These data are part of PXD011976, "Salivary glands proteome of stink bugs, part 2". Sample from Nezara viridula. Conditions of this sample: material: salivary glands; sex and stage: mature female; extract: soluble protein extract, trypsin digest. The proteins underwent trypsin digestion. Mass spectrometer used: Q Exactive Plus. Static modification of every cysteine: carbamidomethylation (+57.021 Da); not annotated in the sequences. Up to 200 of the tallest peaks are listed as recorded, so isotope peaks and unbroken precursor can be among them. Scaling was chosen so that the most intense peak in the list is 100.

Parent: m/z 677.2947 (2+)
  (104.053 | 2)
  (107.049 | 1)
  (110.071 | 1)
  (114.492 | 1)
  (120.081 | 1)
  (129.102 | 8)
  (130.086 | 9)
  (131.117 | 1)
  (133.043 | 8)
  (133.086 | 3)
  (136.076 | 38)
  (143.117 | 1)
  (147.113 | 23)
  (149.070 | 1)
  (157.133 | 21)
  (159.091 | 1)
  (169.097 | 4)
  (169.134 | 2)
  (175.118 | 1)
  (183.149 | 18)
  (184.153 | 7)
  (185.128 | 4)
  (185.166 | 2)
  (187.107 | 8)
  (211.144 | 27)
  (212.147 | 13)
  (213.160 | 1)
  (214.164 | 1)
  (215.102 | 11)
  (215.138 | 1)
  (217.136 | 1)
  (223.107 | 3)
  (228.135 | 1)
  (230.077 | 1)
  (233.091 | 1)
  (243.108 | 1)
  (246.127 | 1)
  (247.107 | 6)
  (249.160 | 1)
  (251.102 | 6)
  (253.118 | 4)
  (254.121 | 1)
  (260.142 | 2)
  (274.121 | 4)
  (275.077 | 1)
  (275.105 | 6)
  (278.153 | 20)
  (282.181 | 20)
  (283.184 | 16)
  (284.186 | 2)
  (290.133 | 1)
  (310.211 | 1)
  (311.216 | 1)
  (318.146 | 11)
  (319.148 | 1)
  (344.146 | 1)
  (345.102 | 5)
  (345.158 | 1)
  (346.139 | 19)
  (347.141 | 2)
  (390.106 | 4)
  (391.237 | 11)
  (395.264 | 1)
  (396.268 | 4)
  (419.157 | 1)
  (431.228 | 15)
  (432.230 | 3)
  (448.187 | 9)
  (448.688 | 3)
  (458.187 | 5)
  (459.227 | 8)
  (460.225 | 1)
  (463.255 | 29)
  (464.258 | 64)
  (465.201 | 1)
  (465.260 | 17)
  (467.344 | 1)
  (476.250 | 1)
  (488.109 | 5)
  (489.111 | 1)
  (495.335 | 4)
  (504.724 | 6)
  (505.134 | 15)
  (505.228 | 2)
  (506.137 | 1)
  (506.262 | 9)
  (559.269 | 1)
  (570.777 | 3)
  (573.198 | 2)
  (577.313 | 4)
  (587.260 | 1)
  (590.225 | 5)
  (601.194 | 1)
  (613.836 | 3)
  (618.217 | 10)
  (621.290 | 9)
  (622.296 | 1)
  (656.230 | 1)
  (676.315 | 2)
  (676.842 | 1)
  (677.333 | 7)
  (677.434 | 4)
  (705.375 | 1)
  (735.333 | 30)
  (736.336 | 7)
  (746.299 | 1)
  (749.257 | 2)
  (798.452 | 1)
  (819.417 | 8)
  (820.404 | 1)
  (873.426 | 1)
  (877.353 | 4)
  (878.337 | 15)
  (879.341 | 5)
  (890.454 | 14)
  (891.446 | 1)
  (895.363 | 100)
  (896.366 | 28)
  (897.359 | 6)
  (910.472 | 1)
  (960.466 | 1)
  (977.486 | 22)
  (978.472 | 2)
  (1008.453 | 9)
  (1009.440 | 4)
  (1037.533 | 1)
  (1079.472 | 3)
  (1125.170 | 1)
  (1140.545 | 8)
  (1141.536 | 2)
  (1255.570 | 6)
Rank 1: [Gln->pyro-Glu]-QYAICNDDLMK
Confidence: very high, 99%
Chemical formula: C57H88N14O20S2
Precursor mass error: +0.6 ppm
Share of listed intensity explained: 53%
Cleavages seen: 9 of 10
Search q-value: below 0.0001
Source protein: Upstream activation factor subunit spp27 (NEZAVI_LOCUS12681, A0A9P0HLK7)
Protein positions: 235-245
Organism: Nezara viridula
Annotated peaks:
895.363 y_7
136.076 imm. Y
735.333 y_6
896.366 y_7 iso1
147.113 y_1
157.133 internal AI-CO
278.153 y_2
346.139 b_3
878.337 y_7-NH3
431.228 a_4
505.134 internal CNDD
391.237 y_3
318.146 a_3
506.262 y_4
1008.453 y_8
621.290 y_5
448.187 y_7++
130.086 y_1-NH3
129.102 y_1-H2O
133.043 imm. C(cam)
459.227 b_4
736.336 y_6 iso1
247.107 a_2
504.724 y_8++
275.105 b_2
458.187 internal NDDL
879.341 y_7-NH3 iso1
345.102 internal NDD
185.128 internal AI
877.353 y_7-H2O
390.106 internal CND
274.121 internal IC
1079.472 y_9
432.230 a_4 iso1
448.688 y_7++ iso1
347.141 b_3 iso1
104.053 imm. M
260.142 y_2-H2O
505.228 y_8++ iso1
622.296 y_5 iso1
230.077 internal ND
506.137 internal CNDD iso1
345.158 internal AIC
344.146 internal DDL
246.127 internal IC-CO
319.148 a_3 iso1
Probably mixed in: VDYSANQWLMK, 2+, precursor 677.83. Ions: b_2 215.102, y_4 577.313, y_5 705.375, y_6 819.417, y_7 890.454, y_8 977.486, y_9 1140.545, y_10 1255.570